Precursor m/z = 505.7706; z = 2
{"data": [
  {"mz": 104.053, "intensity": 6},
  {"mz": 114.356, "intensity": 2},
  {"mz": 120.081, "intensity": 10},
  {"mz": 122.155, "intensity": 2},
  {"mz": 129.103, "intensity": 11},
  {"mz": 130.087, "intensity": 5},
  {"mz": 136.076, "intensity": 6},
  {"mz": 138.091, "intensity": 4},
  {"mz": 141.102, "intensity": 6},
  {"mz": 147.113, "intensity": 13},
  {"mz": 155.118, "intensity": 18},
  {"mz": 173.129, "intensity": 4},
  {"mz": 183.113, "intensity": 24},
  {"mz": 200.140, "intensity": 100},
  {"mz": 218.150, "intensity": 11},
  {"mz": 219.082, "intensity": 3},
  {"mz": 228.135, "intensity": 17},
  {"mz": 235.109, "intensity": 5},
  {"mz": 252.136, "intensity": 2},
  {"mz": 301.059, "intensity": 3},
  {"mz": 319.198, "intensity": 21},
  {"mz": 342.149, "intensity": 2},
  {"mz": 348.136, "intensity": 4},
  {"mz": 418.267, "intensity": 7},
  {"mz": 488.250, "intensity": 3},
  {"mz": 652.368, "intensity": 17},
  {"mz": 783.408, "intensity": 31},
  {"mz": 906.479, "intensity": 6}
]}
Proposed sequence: NLMSFVTAK
How sure: 99%
Theoretical neutral mass: 1009.5267 Da; Error: -0.0 ppm; Matched intensity: 75%; Backbone bonds with an ion: 6 of 8; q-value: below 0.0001; Taxon: Bacillus subtilis; Order not shown by the fragments: N1-L2, S4-F5
Annotation:
ion	m/z
imm(M)	104.053
imm(F)	120.081
y1-H2O+	129.103
y1-NH3+	130.087
y1+	147.113
a2+	200.140
y2+	218.150
internal MS	219.082
b2+	228.135
internal SF	235.109
y3+	319.198
b3-NH3+	342.149
y4+	418.267
y6+	652.368
y7+	783.408

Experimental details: The material is from Bacillus subtilis subsp. subtilis str. 168. Experimental condition: strain: 168. Digestion was done with trypsin. Tandem mass spectra were obtained on Q Exactive.